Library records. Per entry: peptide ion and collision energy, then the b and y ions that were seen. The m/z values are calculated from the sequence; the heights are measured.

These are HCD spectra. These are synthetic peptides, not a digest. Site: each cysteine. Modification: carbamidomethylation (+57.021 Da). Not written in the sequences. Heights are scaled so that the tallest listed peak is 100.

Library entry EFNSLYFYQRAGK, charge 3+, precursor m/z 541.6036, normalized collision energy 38
147.113 15 y1+
204.134 7 y2+
216.140 2 y4++
275.171 6 y3+
277.118 4 b2+
280.169 2 y5++
361.701 17 y6++
391.161 1 b3+
435.235 33 y7++
516.767 28 y8++
559.331 42 y5+
573.309 6 y9++
616.825 5 y10++
673.846 2 y11++
722.394 100 y6+
869.463 78 y7+
1032.526 41 y8+
1145.610 4 y9+
1232.642 1 y10+

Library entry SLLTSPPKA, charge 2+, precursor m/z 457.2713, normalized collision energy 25
201.123 67 b2+
218.150 2 y2+
250.147 1 y5++
300.671 1 y6++
314.207 19 b3+
315.203 6 y3+
357.213 13 y7++
412.255 51 y4+
412.747 1 b8++
413.755 2 y8++
415.255 9 b4+
499.287 43 y5+
502.287 2 b5+
599.340 1 b6+
600.335 75 y6+
713.419 100 y7+
826.503 1 y8+

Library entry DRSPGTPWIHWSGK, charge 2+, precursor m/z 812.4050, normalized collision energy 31
147.113 4 y1+
204.134 11 y2+
272.135 11 b2+
291.166 31 y3+
356.175 3 b7++
359.167 13 b3+
449.214 6 b8++
477.246 64 y4+
505.756 5 b9++
505.764 5 y8++
513.242 3 b5+
574.286 79 b10++
614.289 79 b6+
614.305 79 y5+
633.325 3 y11++
676.841 2 y12++
710.841 35 b12++
711.342 22 b7+
727.389 11 y6+
739.352 17 b13++
754.891 45 y13++
897.421 24 b8+
913.468 3 y7+
1010.505 100 b9+
1010.521 100 y8+
1111.568 2 y9+
1147.564 46 b10+
1168.590 2 y10+
1265.643 7 y11+
1352.675 5 y12+
1420.676 2 b12+

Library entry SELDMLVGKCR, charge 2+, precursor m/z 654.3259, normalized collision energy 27
175.119 8 y1+
217.082 72 b2+
310.171 1 y5++
330.166 14 b3+
335.150 15 y2+
366.713 3 y6++
432.233 22 y7++
445.193 35 b4+
463.245 10 y3+
489.747 23 y8++
520.266 100 y4+
546.289 84 y9++
576.233 21 b5+
610.810 12 y10++
619.334 87 y5+
689.317 19 b6+
732.419 52 y6+
788.386 7 b7+
845.407 1 b8+
863.459 35 y7+
973.502 1 b9+
978.486 46 y8+
1091.570 19 y9+
1133.533 2 b10+

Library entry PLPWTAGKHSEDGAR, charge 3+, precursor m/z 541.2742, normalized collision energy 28
175.119 2 y1+
211.144 17 b2+
303.178 5 y3+
386.173 5 y7++
418.204 1 y4+
478.731 1 y9++
514.249 4 y10++
547.247 1 y5+
564.773 16 y11++
634.279 4 y6+
657.813 12 y12++
688.833 1 b13++
706.339 100 y13++
762.881 4 y14++
771.338 5 y7+
956.454 2 y9+
1027.492 2 y10+
1128.539 2 y11+

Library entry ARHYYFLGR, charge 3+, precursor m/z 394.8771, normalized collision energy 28
173.116 1 y3++
175.119 10 y1+
183.106 7 b3++
228.146 12 b2+
232.140 22 y2+
246.650 3 y4++
264.638 15 b4++
345.224 56 y3+
346.169 14 b5++
365.204 63 b3+
409.713 1 y6++
419.703 4 b6++
476.245 1 b7++
478.243 1 y7++
492.293 100 y4+
528.268 56 b4+
556.293 1 y8++
655.356 34 y5+
691.331 18 b5+
818.420 5 y6+
838.399 4 b6+